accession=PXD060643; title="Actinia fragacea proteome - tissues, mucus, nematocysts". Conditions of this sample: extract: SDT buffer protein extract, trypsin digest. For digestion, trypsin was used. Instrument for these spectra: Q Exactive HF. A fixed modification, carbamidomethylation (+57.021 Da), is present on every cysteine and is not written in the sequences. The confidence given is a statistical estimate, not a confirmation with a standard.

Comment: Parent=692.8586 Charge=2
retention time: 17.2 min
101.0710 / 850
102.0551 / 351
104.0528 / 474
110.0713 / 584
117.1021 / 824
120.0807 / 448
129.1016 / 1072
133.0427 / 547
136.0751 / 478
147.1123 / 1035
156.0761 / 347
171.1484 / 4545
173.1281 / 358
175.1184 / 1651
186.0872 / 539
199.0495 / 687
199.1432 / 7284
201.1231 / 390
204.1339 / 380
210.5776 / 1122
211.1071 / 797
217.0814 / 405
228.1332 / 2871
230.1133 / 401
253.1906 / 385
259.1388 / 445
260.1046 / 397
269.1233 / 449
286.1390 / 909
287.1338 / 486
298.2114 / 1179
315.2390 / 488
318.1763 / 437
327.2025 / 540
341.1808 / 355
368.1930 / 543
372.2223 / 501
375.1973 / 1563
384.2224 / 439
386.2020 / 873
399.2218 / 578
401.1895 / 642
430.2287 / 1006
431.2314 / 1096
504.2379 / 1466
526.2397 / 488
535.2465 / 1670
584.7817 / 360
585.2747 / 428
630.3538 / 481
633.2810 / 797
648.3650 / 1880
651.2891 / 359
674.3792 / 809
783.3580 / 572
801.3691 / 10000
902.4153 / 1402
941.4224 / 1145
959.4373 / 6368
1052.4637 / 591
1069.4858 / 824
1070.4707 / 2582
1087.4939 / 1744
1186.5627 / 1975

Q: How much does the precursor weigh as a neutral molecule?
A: In daltons, 1383.703, from (m/z − 1.00728) × 2.

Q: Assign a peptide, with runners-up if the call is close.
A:
- VVVQGTPAEEGGGGK | 99%

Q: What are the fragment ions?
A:
- imm Q, 101.0710
- imm E, 102.0551
- y1-H2O, 129.1016
- y1, 147.1123
- a2, 171.1484
- int. QG, 186.0872
- b2, 199.1432
- y2, 204.1339
- int. VQ, 228.1332
- int. QGT-H2O, 269.1233
- int. QGT, 287.1338
- b3, 298.2114
- y4, 318.1763
- int. VVQ, 327.2025
- y5, 375.1973
- int. VVQG, 384.2224
- int. VQGT, 386.2020
- y9 2+, 401.1895
- y6, 504.2379
- y12-H2O 2+, 535.2465
- y13-H2O 2+, 584.7817
- y13-NH3 2+, 585.2747
- y7, 633.2810
- y9-H2O, 783.3580
- y9, 801.3691
- y10, 902.4153
- y11-H2O, 941.4224
- y11, 959.4373
- y12-H2O, 1069.4858
- y12-NH3, 1070.4707
- y12, 1087.4939
- y13, 1186.5627

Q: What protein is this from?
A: Peptidase M20 domain-containing protein 2 (LOC116301875, A0A6P8IJB9, Actinia tenebrosa), residues 128 to 142.

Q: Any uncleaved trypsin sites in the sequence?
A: Count: 0.